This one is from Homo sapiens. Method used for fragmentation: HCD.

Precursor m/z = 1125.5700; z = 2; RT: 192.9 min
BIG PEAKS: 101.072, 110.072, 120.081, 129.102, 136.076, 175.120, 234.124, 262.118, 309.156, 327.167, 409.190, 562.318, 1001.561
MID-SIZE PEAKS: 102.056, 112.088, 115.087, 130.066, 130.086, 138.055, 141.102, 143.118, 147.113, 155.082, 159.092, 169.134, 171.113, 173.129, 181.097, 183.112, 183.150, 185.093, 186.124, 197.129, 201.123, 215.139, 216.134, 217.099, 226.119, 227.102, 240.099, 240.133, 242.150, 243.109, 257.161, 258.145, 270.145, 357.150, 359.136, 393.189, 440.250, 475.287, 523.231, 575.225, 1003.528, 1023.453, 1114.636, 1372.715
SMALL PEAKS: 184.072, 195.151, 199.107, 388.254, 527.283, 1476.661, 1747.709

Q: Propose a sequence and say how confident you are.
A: NFFNNQIEELPTQISSLQK (secure, 99%)

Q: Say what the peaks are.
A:
| m/z | ion |
|---|---|
| 120.081 | Imm-F |
| 129.102 | y1-H2O+ |
| 1001.561 | y9+ |
| 262.118 | b2+ |
| 234.124 | a2+ |
| 562.318 | y5+ |
| 327.167 | internal-PTQ |
| 309.156 | internal-PTQ-H2O |
| 409.190 | b3+ |
| 101.072 | Imm-Q |
| 147.113 | y1+ |
| 475.287 | y4+ |
| 257.161 | y2-H2O+ |
| 440.250 | internal-LPTQ |
| 130.086 | y1-NH3+ |
| 102.056 | Imm-E |
| 258.145 | y2-NH3+ |
| 357.150 | internal-NNQ |
| 1372.715 | y12+ |
| 1114.636 | y10+ |
| 523.231 | b4+ |
| 388.254 | y3+ |
| 527.283 | internal-PTQIS |